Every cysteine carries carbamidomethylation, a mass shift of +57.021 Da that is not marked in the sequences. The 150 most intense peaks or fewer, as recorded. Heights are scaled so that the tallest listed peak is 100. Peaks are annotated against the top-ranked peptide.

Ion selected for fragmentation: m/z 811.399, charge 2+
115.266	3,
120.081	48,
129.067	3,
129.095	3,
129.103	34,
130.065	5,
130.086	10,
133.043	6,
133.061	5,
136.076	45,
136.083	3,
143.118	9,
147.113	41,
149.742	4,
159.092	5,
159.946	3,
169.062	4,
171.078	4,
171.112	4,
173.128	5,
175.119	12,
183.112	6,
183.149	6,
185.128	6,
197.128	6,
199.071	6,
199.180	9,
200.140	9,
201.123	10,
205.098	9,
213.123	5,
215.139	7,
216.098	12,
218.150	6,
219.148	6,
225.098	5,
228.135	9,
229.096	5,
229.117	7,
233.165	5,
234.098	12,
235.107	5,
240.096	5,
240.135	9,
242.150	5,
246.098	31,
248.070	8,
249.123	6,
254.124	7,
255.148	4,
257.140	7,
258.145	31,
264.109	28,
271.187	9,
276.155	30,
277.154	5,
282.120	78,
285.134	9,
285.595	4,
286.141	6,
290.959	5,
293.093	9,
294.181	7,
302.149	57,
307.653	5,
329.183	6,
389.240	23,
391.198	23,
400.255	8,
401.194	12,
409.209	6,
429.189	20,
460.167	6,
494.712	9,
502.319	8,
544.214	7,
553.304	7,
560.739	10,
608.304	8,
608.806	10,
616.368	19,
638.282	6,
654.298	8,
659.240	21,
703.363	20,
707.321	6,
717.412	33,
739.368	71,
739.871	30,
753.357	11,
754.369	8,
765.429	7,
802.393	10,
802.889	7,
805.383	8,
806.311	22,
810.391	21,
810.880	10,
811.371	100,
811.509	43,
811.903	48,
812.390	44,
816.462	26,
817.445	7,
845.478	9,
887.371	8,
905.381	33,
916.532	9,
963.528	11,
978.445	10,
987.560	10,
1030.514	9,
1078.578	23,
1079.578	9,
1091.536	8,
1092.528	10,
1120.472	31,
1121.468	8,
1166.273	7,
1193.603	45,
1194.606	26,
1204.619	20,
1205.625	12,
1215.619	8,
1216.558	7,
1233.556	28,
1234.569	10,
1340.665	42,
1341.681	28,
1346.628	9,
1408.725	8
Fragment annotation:
* 120.081 = Imm-F
* 129.103 = y1-H2O
* 130.086 = y1-NH3
* 147.113 = y1
* 173.128 = int(VT-CO)
* 183.112 = int(VT-H2O)
* 200.140 = int(NL-CO)
* 201.123 = int(VT)
* 216.098 = int(TN)
* 225.098 = int(SH)
* 228.135 = int(NL)
* 254.124 = a3
* 257.140 = int(HF-CO)
* 258.145 = y2-H2O
* 264.109 = b3-H2O
* 276.155 = y2
* 282.120 = b3
* 285.134 = int(HF)
* 329.183 = int(TNL)
* 389.240 = y3
* 401.194 = a4
* 429.189 = b4
* 494.712 = b9-H2O^2
* 502.319 = y4
* 544.214 = b5
* 560.739 = b10^2
* 616.368 = y5
* 659.240 = b6
* 717.412 = y6
* 739.368 = y12^2
* 739.871 = y12^2+i
* 802.393 = precursor-H2O^2
* 802.889 = precursor-H2O^2+i
* 806.311 = b7
* 887.371 = b8-H2O
* 905.381 = b8
* 1078.578 = y9
* 1079.578 = y9+i
* 1120.472 = b10
* 1121.468 = b10+i
* 1193.603 = y10
* 1194.606 = y10+i
* 1233.556 = b11
* 1234.569 = b11+i
* 1340.665 = y11
* 1346.628 = b12
First choice: GSHFDDFVTNLIEK - 99%
Formula: C73H108N18O24 | Monoisotopic mass: 1620.7784 Da | Intensity explained: 49% | Cleavages seen: 12 of 13 | Protein match: Sterol O-acyltransferase 1 (SOAT1, P35610) | Protein positions: 70-83 | Protein's organism: Homo sapiens

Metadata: Sample: Homo sapiens. Experimental condition: run type: fraction series; strain: Hep3B; material: cells; health: hepatocellular carcinoma; method: Q Exactive, data-dependent LC-MS/MS; fraction: fraction 9. Frag. method: HCD.